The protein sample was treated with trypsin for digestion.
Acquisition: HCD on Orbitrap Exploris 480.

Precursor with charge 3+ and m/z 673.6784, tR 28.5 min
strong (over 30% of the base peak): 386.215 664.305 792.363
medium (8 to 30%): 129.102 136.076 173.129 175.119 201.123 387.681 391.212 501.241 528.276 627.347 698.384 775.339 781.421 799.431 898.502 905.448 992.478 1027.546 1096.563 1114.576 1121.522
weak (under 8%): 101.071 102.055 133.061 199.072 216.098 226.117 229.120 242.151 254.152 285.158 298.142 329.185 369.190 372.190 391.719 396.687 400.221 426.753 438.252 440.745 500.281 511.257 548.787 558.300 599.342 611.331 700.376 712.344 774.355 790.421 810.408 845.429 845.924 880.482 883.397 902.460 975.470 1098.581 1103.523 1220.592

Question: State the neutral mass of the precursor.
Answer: The neutral mass is 2018.013 Da, from (m/z − 1.00728) × 3.

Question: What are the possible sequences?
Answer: DKQGVVATVESIQYDPNR
Match probability: 98%
Other contenders: n/a

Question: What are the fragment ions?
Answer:
101.071 → imm. Q
102.055 → imm. E
136.076 → imm. Y
173.129 → TV-CO internal
175.119 → y_1
201.123 → TV internal
226.117 → b_2-H2O
229.120 → VE internal
242.151 → IQ internal
285.158 → QGV internal
329.185 → SIQ internal
369.190 → y_3-NH3
372.190 → b_3
386.215 → y_3
387.681 → y_6-H2O++
391.212 → b_8-H2O++
396.687 → y_6++
400.221 → b_8++
440.745 → b_9-H2O++
500.281 → a_5
501.241 → y_4
528.276 → b_5
548.787 → b_11-H2O++
627.347 → b_6
664.305 → y_5
698.384 → b_7
774.355 → y_6-H2O
775.339 → y_6-NH3
781.421 → b_8-H2O
792.363 → y_6
799.431 → b_8
880.482 → b_9-H2O
898.502 → b_9
905.448 → y_7
992.478 → y_8
1027.546 → b_10
1096.563 → b_11-H2O
1114.576 → b_11
1121.522 → y_9
1220.592 → y_10

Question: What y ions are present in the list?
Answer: y1, y3, y4, y5, y6, y7, y8, y9 and y10.